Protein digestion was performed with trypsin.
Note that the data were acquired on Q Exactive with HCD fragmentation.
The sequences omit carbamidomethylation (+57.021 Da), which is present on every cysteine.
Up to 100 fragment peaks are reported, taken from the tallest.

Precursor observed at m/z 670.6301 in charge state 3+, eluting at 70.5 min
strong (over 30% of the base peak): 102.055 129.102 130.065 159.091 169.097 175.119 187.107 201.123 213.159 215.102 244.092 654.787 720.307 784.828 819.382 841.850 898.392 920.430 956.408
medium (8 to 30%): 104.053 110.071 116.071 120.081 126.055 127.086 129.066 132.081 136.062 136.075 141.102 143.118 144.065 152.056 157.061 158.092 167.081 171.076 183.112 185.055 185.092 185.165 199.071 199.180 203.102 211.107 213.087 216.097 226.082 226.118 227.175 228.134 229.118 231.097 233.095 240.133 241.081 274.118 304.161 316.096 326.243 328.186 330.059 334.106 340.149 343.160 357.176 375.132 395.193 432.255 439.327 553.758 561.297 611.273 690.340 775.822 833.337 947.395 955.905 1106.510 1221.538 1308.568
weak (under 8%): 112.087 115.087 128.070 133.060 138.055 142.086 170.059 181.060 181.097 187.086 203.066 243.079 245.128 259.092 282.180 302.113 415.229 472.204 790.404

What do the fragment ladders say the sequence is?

The precursor appears at m/z 670.6301 with charge 3+; its neutral mass is 2008.868 Da.

y ladder (C-terminus first), start = water + proton (19.018):
y1 175.119: +156.101 = R
y2 304.161: +129.042 = E
y3 432.255: +128.094 = K
y4 561.297: +129.042 = E
y5 690.340: +129.043 = E
y6 819.382: +129.042 = E
y7 920.430: +101.048 = T
y8 1106.510: +186.080 = W
y9 1221.538: +115.028 = D
y10 1308.568: +87.030 = S
Step from the final y ion to the whole peptide (MH+): 701.31 = an unread stretch

Take a proton (1.007) as the start and read the b series from the N-terminus:
b2 215.102: +214.095 = a gap (could be D + V, in either order)
b3 328.186: +113.084 = L/I

Across the two ladders, b 328.186 to the complement of y 1308.568: 374.13 = an unread stretch

What the steps support is <214.095>L<374.13>SDWTEEEKER; they leave the rest open. I and L are not distinguished.

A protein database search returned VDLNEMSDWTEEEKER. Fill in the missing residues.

VD weighs 214.095, for the gap of 214.095.
NEM weighs 374.126, for the gap of 374.13.
The peptide's calculated mass is 2008.868 Da.

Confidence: 99%
Peaks accounted for:
- y1, 175.119
- y2, 304.161
- y3, 432.255
- y4, 561.297
- y5, 690.340
- y6, 819.382
- y7, 920.430
- y8, 1106.510
- y8++, 553.758
- y9, 1221.538
- y9++, 611.273
- y10, 1308.568
- y10++, 654.787
- y11++, 720.307
- y12++, 784.828
- y13++, 841.850
- y14++, 898.392
- y15++, 955.905
- b2, 215.102
- b3, 328.186
- y1-NH3, 158.092
- y3-NH3, 415.229
- y12-H2O++, 775.822
- y13-NH3++, 833.337
- y15-NH3++, 947.395
- a2, 187.107
- internal SD-H2O, 185.055
- internal DL-CO, 201.123
- internal SD, 203.066
- internal TE-CO, 203.102
- internal TE-H2O, 213.087
- internal NE-CO, 216.097
- internal NE-H2O, 226.082
- internal LN, 228.134
- internal DL, 229.118
- internal TE, 231.097
- internal EE-H2O, 241.081
- internal NE, 244.092
- internal EE, 259.092
- internal DW-CO, 274.118
- internal DW, 302.113
- internal MSD-H2O, 316.096
- internal MSD, 334.106
- internal DLN, 343.160
- internal LNE, 357.176
- internal NEM, 375.132
- internal DLNE, 472.204
- immonium E, 102.055
- immonium M, 104.053
- immonium R-NH3, 112.087
- immonium W, 159.091
- y15++ isotope, 956.408